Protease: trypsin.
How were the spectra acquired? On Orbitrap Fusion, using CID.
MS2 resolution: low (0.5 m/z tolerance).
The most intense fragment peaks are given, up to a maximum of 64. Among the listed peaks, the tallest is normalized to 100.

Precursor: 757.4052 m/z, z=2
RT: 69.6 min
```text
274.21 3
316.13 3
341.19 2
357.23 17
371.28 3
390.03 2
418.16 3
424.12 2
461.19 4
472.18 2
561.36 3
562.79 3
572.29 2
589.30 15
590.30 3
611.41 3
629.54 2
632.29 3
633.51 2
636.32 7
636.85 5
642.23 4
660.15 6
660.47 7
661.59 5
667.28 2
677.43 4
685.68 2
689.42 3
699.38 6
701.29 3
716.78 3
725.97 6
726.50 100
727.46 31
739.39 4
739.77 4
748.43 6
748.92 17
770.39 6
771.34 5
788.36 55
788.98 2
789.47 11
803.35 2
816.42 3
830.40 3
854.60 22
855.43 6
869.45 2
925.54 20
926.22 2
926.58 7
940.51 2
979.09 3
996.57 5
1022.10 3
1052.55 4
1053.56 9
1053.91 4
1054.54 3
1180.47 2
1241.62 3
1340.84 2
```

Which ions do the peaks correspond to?
y2 = 274.21, y8 = 726.50, y9 = 854.60, y10 = 925.54, y11 = 996.57, y12 = 1053.56, y13²⁺ = 562.79, y14²⁺ = 636.32, b4 = 461.19, b6 = 589.30, b7 = 660.47, b8 = 788.36, y7-H2O = 611.41, b7-H2O = 642.23, b8-H2O = 770.39, b12-H2O = 1052.55, a6 = 561.36, a7 = 632.29, precursor-H2O²⁺ = 748.43, b6 iso1 = 590.30, y8 iso1 = 727.46, y9 iso1 = 855.43

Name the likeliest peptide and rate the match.
LEFAGAAQPGGAAVVR (almost certain, 99%)

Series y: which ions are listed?
y2, y8, y9, y10, y11, y12, y13 and y14.

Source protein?
Septin-type G domain-containing protein (AB1Y20_023589, A0AB34JH60), residues 259 to 274.

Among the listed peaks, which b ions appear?
b4, b6, b7 and b8.